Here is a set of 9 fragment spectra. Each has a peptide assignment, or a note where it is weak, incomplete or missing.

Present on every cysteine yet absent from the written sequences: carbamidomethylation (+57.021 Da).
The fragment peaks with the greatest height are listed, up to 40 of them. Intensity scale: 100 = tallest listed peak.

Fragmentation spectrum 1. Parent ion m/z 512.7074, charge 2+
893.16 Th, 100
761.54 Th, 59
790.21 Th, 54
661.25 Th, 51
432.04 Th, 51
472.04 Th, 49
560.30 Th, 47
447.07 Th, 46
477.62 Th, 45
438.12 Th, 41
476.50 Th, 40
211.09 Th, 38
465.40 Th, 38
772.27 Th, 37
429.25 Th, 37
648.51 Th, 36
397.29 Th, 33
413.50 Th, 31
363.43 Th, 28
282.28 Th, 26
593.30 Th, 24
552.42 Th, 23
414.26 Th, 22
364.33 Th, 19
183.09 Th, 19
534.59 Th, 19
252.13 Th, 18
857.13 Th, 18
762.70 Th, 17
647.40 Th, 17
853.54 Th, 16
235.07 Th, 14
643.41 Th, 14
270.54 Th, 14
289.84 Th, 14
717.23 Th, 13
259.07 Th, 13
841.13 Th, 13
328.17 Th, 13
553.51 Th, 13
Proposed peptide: no peptide assigned
Measured neutral mass: 1023.400 Da

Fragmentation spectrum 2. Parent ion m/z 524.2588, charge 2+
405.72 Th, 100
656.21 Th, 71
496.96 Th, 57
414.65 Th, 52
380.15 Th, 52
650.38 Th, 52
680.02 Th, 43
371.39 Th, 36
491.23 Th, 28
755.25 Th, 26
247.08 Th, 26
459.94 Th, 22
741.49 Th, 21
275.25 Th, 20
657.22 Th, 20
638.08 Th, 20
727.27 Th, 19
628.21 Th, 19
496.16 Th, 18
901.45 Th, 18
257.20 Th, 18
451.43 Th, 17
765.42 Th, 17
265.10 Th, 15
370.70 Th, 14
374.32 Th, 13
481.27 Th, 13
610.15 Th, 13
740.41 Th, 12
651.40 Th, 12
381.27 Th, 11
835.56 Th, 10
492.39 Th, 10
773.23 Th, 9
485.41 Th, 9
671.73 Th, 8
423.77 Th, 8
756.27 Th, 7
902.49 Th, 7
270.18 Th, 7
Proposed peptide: unknown
Measured neutral mass: 1046.503 Da

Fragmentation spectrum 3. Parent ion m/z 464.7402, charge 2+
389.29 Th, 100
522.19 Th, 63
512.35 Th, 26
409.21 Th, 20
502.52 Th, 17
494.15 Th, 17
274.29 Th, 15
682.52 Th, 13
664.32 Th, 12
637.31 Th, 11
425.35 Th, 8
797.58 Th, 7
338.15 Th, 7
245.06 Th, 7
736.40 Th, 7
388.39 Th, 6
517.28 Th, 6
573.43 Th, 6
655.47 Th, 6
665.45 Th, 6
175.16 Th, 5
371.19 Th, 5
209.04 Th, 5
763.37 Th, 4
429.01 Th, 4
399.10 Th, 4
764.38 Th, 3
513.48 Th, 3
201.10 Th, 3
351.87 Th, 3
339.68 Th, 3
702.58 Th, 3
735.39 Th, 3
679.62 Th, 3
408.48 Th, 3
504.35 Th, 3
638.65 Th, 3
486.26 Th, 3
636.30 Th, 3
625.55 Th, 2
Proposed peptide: EPEAIDVR
Reliability: near certain, 98%
Protein: 3'-5' exonuclease DinG (dinG, P54394)
Protein positions: 221-228
Protein's organism: Bacillus subtilis
Measured neutral mass: 927.466 Da
Interpreted peaks:
175.16,y1
274.29,y2
338.15,b3-H2O
351.87,y6(2+)
389.29,y3
409.21,b4-H2O
502.52,y4
512.35,a5
522.19,b5-H2O
573.43,y5
637.31,b6-H2O
655.47,b6
702.58,y6
736.40,b7-H2O

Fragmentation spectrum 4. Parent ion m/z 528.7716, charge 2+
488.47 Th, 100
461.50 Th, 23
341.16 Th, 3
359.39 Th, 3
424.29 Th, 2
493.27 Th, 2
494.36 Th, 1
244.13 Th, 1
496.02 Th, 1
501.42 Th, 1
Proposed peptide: unknown
Measured neutral mass: 1055.529 Da

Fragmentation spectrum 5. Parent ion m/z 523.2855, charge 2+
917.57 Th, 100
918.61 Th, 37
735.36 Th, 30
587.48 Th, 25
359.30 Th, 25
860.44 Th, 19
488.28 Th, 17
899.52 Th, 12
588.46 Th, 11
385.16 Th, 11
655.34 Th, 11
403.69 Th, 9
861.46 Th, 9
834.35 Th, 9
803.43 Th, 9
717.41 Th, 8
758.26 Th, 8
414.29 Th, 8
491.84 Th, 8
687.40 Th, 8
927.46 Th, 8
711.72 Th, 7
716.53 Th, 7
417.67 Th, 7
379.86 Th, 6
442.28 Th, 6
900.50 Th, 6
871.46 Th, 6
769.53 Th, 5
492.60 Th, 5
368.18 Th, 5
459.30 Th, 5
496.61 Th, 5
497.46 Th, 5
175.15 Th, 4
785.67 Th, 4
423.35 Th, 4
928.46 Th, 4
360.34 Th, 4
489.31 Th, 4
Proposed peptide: unassigned
Measured neutral mass: 1044.556 Da

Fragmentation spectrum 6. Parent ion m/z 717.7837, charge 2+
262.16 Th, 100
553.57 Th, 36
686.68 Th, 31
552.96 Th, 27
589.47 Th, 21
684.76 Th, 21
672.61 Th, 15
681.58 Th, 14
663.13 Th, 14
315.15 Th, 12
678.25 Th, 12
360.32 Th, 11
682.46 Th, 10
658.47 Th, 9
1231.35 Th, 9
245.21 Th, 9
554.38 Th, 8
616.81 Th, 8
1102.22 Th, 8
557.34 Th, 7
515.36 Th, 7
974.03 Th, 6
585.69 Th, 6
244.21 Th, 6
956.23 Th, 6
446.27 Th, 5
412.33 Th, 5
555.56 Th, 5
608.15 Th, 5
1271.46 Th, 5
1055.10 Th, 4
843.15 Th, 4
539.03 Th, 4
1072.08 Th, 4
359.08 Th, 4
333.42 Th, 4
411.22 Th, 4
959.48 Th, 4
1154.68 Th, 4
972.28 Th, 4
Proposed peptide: unidentified
Measured neutral mass: 1433.553 Da

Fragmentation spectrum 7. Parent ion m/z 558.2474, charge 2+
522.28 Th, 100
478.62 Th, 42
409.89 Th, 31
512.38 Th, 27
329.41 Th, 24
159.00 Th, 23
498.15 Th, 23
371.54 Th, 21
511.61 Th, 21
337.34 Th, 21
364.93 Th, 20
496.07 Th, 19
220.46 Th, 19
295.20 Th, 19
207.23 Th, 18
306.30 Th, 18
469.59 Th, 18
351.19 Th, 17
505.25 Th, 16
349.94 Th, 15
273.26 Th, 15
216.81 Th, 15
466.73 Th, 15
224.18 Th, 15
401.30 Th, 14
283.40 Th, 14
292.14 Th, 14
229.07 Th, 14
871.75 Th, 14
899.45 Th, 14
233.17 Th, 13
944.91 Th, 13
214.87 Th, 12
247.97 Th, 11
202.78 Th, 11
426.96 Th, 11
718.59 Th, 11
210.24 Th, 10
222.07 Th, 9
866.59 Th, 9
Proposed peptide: no reliable match
Measured neutral mass: 1114.480 Da

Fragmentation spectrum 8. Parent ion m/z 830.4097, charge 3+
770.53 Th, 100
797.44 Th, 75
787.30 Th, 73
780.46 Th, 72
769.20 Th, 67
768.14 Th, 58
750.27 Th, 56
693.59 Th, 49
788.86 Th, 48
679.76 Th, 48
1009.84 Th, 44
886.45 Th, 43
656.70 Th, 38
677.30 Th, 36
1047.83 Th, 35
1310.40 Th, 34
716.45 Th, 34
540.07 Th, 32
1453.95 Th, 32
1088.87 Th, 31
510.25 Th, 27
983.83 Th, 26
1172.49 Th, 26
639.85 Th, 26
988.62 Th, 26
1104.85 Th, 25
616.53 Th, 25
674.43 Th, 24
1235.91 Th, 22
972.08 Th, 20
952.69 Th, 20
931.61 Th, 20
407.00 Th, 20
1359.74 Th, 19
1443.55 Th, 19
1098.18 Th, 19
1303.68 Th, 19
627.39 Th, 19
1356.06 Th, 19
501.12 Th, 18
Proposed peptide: no reliable match
Measured neutral mass: 2488.207 Da

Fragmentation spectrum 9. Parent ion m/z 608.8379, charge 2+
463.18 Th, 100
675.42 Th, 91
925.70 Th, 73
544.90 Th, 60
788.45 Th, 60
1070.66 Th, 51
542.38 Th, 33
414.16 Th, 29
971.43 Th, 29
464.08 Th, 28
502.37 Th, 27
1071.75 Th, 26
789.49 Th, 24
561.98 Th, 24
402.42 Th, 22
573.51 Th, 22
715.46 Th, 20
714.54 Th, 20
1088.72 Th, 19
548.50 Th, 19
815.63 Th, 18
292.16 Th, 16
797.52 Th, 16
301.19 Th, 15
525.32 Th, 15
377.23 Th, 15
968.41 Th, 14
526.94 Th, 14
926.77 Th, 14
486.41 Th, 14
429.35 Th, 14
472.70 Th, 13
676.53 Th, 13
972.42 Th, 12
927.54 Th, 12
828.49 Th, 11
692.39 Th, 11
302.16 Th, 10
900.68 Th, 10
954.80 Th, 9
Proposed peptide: none found
Measured neutral mass: 1215.661 Da

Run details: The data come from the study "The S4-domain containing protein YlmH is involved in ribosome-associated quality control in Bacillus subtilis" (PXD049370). The specimen is from Bacillus subtilis subsp. subtilis str. 168. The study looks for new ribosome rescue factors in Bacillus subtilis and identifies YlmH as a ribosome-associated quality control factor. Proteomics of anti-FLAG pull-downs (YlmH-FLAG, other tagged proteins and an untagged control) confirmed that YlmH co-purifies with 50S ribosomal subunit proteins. Proteins were subjected to digestion with trypsin. The peptides were measured on Q Exactive Plus. Fragment masses are of low resolution, good to about 0.5 m/z.